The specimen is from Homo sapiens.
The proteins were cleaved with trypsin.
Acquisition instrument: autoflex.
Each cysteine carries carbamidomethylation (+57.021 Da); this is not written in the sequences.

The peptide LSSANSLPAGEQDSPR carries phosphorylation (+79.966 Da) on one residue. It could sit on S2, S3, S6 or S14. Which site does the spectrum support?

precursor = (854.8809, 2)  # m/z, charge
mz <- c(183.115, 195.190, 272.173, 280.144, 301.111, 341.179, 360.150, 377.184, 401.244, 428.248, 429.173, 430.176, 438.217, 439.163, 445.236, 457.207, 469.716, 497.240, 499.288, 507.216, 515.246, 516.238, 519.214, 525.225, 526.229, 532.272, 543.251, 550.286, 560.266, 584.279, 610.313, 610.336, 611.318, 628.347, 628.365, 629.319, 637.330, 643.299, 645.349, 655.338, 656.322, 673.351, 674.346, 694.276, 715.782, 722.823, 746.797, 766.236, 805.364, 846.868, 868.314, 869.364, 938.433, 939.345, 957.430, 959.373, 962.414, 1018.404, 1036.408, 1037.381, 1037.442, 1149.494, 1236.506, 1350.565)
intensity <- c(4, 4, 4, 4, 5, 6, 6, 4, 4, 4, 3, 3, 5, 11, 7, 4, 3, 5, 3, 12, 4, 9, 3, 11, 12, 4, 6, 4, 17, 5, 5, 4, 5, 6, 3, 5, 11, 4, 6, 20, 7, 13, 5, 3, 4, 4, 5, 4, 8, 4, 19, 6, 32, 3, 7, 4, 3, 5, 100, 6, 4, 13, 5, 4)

Ion(s) b6 at 560.266, y7 at 868.314 and y9 at 1036.408: match for S14, no match for S6. Fits S14, not S3: b6 at 560.266, y7 at 868.314 and y9 at 1036.408. Modification at S14 explains b6 at 560.266, y7 at 868.314 and y9 at 1036.408; modification at S2 does not. The modified residue is S14: LSSANSLPAGEQDS(+79.97)PR.

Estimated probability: 0.99
Fragment matches: {"y2": 272.173, "y3": 439.163, "y7": 868.314, "y8": 939.345, "y9": 1036.408, "y10": 1149.494, "y11": 1236.506, "y12": 1350.565, "b6": 560.266, "b7": 673.351, "y5-H3PO4": 584.279, "y9-H3PO4": 938.433, "y9-H2O": 1018.404, "y9-H3PO4 2+": 469.716, "b2-H2O": 183.115, "b4-H2O": 341.179, "b6-NH3": 543.251, "b7-H2O": 655.338, "b7-NH3": 656.322, "a6": 532.272, "int SSAN": 360.150}